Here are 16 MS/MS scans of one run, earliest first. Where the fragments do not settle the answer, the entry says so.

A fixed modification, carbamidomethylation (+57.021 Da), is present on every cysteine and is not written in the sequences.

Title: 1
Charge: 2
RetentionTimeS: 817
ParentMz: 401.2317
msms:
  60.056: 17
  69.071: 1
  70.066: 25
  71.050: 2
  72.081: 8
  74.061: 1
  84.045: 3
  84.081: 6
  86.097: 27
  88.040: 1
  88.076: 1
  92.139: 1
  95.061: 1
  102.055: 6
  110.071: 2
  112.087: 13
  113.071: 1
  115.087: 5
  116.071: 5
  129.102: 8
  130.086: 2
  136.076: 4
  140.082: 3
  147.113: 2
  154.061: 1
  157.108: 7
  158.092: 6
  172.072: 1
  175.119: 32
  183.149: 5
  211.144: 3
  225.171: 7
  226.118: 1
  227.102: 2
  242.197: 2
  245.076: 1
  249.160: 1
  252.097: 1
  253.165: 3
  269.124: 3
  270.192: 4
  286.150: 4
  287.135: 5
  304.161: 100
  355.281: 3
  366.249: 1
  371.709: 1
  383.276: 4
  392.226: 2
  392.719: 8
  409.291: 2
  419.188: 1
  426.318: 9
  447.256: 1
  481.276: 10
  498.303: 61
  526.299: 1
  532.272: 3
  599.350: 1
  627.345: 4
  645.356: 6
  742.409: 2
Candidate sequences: unknown
Neutral mass: 800.449 Da

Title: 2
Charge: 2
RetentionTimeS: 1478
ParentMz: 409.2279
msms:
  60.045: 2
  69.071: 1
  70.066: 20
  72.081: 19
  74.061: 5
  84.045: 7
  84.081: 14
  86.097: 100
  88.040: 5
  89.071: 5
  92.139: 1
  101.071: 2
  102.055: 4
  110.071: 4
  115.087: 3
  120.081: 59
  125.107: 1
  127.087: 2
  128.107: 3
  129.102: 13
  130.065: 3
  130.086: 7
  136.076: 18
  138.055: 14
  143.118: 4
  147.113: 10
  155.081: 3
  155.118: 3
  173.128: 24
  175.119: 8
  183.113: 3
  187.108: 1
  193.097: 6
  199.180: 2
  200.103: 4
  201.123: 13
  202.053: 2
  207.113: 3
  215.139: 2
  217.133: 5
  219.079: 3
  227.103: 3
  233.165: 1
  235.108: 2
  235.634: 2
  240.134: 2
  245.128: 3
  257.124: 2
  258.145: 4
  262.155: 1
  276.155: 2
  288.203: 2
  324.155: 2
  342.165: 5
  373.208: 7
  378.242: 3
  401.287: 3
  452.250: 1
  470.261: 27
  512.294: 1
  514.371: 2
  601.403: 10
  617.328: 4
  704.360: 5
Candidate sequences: unassigned
Neutral mass: 816.441 Da

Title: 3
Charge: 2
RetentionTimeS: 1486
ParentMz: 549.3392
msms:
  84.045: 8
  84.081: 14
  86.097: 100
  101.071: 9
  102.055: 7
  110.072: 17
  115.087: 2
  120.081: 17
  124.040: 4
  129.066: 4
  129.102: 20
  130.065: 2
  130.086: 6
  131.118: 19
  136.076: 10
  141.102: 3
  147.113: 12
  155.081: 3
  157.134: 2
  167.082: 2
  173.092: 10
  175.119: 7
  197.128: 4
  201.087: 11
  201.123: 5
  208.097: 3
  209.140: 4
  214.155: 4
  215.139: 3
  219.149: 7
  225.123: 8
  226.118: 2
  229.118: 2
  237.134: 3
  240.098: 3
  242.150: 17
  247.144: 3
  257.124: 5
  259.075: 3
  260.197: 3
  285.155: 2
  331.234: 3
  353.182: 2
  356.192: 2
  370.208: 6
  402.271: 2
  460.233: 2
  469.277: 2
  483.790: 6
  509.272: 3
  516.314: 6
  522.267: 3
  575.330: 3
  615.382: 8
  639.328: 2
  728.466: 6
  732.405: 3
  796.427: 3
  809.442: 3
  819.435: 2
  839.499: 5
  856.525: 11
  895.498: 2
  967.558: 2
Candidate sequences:
* IQQIVNAAIK [0.99]
Calculated monoisotopic mass: 1096.6604 Da; Precursor mass error: +3.1 ppm; Explained intensity: 57%; Backbone bonds with an ion: 8 of 9; Protein match: Ribonuclease J (rnj, A3DF05); Taxon: Acetivibrio thermocellus; Neutral mass: 1096.664 Da
Ion assignments: {"immonium Q-NH3": 84.045, "immonium K-NH3": 84.081, "immonium L/I": 86.097, "immonium Q": 101.071, "y1-H2O": 129.102, "y1-NH3": 130.086, "y1": 147.113, "a2": 214.155, "b2-NH3": 225.123, "b2": 242.150, "int. QQ": 257.124, "y2": 260.197, "int. VNA": 285.155, "y3": 331.234, "b3-NH3": 353.182, "int. VNAA": 356.192, "b3": 370.208, "y4": 402.271, "int. QQIV": 469.277, "y5": 516.314, "y6": 615.382, "y7": 728.466, "y8-NH3": 839.499, "y8": 856.525, "y9-NH3": 967.558}

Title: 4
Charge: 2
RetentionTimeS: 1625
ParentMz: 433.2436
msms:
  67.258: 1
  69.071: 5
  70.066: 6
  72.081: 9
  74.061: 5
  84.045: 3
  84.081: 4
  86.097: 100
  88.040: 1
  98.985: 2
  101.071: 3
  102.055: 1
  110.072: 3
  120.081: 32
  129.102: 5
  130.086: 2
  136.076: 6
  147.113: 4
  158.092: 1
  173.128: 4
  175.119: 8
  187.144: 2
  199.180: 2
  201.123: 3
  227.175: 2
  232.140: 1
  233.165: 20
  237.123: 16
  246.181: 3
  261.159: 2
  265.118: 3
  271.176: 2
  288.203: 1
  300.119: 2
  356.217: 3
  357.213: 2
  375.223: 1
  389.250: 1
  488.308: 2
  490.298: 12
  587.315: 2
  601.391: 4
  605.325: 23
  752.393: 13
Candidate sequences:
* IFDTTLR [0.95]
Calculated monoisotopic mass: 864.4705 Da; Precursor mass error: +2.5 ppm; Explained intensity: 69%; Backbone bonds with an ion: 6 of 6; Neutral mass: 864.473 Da
Ion assignments: {"immonium T": 74.061, "immonium L/I": 86.097, "immonium D": 88.040, "immonium F": 120.081, "y1-NH3": 158.092, "y1": 175.119, "a2": 233.165, "b2": 261.159, "y2-NH3": 271.176, "y2": 288.203, "y3": 389.250, "y4": 490.298, "y5-H2O": 587.315, "y5": 605.325, "y6": 752.393}

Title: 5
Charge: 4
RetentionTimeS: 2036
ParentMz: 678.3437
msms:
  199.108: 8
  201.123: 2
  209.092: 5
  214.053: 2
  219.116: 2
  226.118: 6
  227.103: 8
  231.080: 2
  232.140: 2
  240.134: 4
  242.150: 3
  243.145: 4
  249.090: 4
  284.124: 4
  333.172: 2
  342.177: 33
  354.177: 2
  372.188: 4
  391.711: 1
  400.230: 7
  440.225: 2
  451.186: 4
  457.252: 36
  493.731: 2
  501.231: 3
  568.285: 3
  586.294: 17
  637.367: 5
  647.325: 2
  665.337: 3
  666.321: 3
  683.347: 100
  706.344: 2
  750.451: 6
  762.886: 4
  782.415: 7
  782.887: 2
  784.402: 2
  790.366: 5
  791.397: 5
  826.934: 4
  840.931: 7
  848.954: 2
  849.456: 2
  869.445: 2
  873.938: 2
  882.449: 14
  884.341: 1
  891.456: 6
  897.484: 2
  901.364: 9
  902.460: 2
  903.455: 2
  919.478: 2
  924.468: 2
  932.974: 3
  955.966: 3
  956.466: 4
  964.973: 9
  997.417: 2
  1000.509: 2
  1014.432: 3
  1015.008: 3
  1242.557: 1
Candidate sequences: unidentified
Neutral mass: 2709.346 Da

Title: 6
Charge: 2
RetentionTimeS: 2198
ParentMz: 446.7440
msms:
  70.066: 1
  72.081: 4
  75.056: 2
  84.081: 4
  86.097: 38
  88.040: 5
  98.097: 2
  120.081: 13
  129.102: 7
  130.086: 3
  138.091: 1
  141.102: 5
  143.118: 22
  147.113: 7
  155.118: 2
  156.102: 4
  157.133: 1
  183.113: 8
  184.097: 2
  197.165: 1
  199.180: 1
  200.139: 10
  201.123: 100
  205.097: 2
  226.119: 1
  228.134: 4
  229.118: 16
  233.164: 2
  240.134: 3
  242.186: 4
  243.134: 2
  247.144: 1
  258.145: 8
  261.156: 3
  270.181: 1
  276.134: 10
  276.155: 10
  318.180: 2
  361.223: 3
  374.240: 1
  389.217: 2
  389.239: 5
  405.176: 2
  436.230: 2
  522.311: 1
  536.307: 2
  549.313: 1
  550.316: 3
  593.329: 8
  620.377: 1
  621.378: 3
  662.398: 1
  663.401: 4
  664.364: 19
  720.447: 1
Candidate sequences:
* DLQFIEK [0.85]
Calculated monoisotopic mass: 891.4702 Da; Precursor mass error: +3.7 ppm; Explained intensity: 67%; Backbone bonds with an ion: 5 of 6; Protein match: Uncharacterized protein (SAMN05660923_01532, A0A1H2XUU0); Taxon: Tepidimicrobium xylanilyticum; Neutral mass: 891.473 Da
Ion assignments: {"immonium K-NH3": 84.081, "immonium L/I": 86.097, "a1": 88.040, "immonium F": 120.081, "y1-H2O": 129.102, "y1-NH3": 130.086, "y1": 147.113, "a2": 201.123, "b2": 229.118, "int. IE": 243.134, "y2-H2O": 258.145, "int. QF": 276.134, "y2": 276.155, "int. LQF": 389.217, "y3": 389.239, "y4": 536.307, "y5": 664.364}

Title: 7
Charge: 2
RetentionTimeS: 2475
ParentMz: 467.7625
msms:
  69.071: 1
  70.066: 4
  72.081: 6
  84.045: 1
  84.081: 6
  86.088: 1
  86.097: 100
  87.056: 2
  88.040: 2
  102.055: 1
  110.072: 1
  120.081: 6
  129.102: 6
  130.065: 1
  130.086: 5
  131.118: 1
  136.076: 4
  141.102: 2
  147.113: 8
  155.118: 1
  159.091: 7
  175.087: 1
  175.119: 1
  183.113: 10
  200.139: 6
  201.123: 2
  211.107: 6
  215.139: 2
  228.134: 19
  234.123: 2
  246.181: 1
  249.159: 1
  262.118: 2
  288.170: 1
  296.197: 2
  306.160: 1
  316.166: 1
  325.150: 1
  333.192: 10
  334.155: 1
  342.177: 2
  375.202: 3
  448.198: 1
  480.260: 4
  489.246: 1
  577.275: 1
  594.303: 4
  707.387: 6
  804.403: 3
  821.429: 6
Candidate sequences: unidentified
Neutral mass: 933.510 Da

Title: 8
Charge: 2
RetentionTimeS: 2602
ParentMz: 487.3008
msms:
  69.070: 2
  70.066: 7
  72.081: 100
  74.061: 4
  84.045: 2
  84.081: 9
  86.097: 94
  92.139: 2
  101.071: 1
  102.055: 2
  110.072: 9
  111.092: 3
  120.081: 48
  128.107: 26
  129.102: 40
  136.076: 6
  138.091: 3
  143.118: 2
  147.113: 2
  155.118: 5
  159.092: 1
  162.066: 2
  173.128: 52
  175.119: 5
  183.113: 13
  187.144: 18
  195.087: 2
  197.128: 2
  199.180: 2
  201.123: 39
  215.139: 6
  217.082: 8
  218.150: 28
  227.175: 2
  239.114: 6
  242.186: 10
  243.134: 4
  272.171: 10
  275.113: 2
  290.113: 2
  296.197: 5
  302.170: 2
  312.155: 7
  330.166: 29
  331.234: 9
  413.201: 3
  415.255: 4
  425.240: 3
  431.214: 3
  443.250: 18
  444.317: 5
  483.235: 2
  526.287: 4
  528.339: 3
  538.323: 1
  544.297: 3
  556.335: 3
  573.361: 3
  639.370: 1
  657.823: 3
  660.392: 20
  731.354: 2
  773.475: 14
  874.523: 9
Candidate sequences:
* VTISELLKA [0.99]
Calculated monoisotopic mass: 972.5855 Da; Precursor mass error: +1.5 ppm; Explained intensity: 71%; Backbone bonds with an ion: 7 of 8; Protein match: ATP phosphoribosyltransferase regulatory subunit (hisZ, A3DJE9); Taxon: Acetivibrio thermocellus; Neutral mass: 972.587 Da
Ion assignments: {"immonium V": 72.081, "immonium T": 74.061, "immonium E-H2O": 84.045, "immonium K-NH3": 84.081, "immonium L/I": 86.097, "immonium E": 102.055, "a2": 173.128, "b2-H2O": 183.113, "int. TI-CO": 187.144, "int. TI-H2O": 197.128, "int. LL-CO": 199.180, "b2": 201.123, "int. TI": 215.139, "int. SE": 217.082, "y2": 218.150, "int. LL": 227.175, "int. LK": 242.186, "int. EL": 243.134, "b3-H2O": 296.197, "int. TIS": 302.170, "int. ISE-H2O": 312.155, "int. ISE": 330.166, "y3": 331.234, "int. TISE": 431.214, "int. ISEL": 443.250, "y4": 444.317, "y5-NH3": 556.335, "y5": 573.361, "y6": 660.392, "y7": 773.475, "y8": 874.523}

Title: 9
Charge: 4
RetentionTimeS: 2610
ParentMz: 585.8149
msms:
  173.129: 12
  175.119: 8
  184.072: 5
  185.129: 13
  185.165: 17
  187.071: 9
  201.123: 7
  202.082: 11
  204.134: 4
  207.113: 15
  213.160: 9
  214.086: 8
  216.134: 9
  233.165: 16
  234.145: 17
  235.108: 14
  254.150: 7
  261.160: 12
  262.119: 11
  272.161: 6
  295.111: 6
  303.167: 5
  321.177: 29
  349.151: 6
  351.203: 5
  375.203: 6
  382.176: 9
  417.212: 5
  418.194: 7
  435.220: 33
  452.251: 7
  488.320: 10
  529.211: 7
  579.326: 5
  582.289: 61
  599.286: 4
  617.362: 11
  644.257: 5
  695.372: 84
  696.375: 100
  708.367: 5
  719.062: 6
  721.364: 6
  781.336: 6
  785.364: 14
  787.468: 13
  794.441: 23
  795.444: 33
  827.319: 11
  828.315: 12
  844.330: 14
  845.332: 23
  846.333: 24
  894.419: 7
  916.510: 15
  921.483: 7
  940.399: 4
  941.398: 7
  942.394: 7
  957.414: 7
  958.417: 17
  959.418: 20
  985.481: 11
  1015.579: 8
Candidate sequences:
* GEQNLRPWESKVEGIESLIR [0.90]
Calculated monoisotopic mass: 2339.2234 Da; Precursor mass error: +3.0 ppm; Explained intensity: 9%; Backbone bonds with an ion: 8 of 19; Protein match: Neutral ceramidase (COPRO5265_1503, B5Y681); Taxon: Coprothermobacter proteolyticus; Neutral mass: 2339.230 Da
Ion assignments: {"y1": 175.119, "b2": 187.071, "y4": 488.320, "b10++": 599.286, "y5": 617.362, "y7": 787.468, "y8": 916.510, "y9": 1015.579}
Another precursor seems to contribute: YAFM[Oxidation]GGSNLVIFNSSK/3 at m/z 584.29, with y2 234.145, b2 235.108, y3 321.177, b3 382.176, y4 435.220, b4 529.211, y5 582.289, y6 695.372, y7 794.441, b8 844.330, b9 957.414

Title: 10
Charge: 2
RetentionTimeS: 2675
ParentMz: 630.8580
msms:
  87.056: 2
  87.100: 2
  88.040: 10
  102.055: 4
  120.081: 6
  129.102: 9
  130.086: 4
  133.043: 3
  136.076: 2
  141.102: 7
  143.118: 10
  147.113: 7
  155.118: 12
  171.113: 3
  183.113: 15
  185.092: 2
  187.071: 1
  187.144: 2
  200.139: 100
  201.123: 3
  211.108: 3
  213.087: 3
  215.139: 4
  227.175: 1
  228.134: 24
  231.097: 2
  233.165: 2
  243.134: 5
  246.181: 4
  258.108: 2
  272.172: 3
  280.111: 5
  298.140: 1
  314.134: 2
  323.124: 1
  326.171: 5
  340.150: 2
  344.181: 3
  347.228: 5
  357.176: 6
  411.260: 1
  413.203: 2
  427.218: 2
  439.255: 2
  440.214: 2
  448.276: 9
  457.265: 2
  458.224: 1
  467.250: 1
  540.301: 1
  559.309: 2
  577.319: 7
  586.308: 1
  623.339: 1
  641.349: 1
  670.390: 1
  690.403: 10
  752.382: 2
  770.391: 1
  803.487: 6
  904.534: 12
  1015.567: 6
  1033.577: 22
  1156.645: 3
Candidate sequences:
* NLETLVGYPVR [0.50]
Neutral mass: 1259.701 Da
Ion assignments: {"a1": 87.056, "immonium E": 102.055, "immonium Y": 136.076, "int. TL-CO": 187.144, "a2": 200.139, "b2-NH3": 211.108, "int. ET-H2O": 213.087, "int. TL": 215.139, "b2": 228.134, "int. ET": 231.097, "b3-NH3": 340.150, "b3": 357.176, "b4-H2O": 440.214, "b4": 458.224, "b6": 670.390, "y6": 690.403, "y7": 803.487, "y8": 904.534, "y9-H2O": 1015.567, "y9": 1033.577}

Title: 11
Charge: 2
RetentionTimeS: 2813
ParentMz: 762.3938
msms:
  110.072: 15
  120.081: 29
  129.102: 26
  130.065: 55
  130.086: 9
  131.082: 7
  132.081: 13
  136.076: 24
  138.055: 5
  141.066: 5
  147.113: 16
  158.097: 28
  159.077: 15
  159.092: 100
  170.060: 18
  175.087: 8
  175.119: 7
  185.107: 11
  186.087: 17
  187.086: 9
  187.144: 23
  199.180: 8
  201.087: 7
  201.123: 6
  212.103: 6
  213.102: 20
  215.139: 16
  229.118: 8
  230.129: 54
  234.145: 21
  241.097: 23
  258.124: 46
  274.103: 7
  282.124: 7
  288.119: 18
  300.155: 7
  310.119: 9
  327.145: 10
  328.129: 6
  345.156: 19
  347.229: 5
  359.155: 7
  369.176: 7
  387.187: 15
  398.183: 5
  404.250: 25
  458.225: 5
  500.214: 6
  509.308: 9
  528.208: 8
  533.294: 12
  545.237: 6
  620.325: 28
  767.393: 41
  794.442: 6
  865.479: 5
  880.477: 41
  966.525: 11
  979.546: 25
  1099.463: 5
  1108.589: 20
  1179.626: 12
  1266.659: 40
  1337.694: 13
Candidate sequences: unassigned
Neutral mass: 1522.773 Da

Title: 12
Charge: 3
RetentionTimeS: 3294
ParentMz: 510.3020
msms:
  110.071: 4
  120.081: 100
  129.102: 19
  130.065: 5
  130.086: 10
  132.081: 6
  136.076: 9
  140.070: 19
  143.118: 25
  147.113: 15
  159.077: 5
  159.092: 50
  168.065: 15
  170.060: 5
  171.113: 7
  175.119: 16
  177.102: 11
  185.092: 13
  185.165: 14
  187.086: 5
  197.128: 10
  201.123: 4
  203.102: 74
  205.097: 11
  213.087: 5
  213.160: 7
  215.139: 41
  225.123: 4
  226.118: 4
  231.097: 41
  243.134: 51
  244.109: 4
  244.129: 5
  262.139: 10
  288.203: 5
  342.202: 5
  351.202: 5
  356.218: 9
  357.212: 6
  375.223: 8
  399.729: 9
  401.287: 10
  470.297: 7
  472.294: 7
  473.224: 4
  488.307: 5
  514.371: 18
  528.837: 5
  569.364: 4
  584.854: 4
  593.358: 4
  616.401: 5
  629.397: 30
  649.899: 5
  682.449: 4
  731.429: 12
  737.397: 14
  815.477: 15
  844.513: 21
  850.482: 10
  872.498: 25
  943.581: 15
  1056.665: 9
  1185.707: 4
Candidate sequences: no reliable match
Neutral mass: 1527.884 Da

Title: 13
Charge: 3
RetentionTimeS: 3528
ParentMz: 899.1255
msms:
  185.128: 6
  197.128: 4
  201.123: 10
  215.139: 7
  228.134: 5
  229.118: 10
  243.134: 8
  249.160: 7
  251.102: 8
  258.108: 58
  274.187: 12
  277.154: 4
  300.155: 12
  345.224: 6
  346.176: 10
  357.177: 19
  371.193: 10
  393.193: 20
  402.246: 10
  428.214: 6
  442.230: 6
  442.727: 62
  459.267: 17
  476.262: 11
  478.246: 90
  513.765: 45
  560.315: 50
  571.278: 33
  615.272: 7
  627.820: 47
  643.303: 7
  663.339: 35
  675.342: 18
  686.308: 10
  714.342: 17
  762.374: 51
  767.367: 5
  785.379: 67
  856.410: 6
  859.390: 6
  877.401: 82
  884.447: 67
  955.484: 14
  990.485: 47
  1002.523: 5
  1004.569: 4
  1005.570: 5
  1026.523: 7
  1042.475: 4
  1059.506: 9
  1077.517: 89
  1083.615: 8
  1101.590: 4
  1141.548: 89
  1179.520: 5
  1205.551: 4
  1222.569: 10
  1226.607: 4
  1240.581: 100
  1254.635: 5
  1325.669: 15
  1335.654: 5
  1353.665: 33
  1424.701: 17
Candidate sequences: no peptide assigned
Neutral mass: 2694.355 Da

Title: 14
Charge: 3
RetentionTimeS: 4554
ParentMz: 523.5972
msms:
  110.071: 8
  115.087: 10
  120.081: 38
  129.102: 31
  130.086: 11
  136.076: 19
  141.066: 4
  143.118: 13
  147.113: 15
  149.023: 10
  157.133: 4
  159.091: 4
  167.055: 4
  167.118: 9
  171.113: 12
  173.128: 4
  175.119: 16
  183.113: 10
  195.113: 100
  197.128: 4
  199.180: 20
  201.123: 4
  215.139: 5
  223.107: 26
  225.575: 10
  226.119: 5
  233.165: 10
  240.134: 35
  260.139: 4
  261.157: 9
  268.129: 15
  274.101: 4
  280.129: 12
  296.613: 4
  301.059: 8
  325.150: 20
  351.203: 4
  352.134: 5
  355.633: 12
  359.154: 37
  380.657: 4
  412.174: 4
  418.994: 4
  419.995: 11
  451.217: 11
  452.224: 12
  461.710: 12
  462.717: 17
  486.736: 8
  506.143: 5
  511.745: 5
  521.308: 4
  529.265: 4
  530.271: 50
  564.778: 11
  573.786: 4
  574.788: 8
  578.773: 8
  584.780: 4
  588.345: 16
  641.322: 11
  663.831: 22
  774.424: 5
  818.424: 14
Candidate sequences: not identified
Neutral mass: 1567.770 Da

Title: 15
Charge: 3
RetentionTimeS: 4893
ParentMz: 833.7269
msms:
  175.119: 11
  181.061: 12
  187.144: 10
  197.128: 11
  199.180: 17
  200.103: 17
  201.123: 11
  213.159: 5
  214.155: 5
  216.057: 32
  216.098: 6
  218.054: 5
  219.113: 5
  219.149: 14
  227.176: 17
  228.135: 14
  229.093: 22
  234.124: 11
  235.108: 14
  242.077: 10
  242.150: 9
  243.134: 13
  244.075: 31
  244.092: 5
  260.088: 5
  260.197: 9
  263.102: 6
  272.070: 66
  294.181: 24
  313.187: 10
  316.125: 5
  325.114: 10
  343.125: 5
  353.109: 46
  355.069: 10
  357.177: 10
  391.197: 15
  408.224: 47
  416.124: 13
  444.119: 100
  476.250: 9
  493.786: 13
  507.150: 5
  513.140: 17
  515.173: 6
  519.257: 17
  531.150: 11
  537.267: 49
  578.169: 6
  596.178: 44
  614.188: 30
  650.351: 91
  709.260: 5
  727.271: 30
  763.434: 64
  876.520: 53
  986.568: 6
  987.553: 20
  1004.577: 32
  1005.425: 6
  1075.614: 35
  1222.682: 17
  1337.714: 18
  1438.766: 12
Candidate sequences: no peptide assigned
Neutral mass: 2498.159 Da

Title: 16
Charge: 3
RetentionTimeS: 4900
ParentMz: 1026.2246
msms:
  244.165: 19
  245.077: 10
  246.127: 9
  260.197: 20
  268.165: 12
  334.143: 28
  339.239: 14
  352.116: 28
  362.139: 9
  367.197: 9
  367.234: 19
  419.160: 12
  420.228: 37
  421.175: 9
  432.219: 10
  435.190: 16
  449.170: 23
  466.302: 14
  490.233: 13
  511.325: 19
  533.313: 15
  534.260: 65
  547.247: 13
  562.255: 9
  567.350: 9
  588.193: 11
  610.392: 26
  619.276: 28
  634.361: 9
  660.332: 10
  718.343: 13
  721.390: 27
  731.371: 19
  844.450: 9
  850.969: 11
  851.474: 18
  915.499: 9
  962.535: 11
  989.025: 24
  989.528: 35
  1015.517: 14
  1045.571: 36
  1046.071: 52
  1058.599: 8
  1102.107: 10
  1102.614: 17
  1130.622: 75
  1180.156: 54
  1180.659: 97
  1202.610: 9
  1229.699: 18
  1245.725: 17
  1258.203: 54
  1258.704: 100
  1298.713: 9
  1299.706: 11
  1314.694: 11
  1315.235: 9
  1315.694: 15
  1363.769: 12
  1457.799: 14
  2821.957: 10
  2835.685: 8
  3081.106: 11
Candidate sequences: not identified
Neutral mass: 3075.652 Da

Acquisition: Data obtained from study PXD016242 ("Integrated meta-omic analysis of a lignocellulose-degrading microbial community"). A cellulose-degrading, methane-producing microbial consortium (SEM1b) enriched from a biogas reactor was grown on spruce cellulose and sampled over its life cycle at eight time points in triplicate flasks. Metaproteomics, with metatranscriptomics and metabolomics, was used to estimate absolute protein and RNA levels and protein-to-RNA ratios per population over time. The sample: organism: SEM1b microbial consortium (Ruminiclostridium thermocellum, Coprothermobacter proteolyticus, Methanothermobacter thermautotrophicus and others); material: cells from culture; medium: spruce cellulose medium; time: 23 h. The digesting enzyme was trypsin. Peptides were fragmented with HCD and the spectra were recorded on Q Exactive.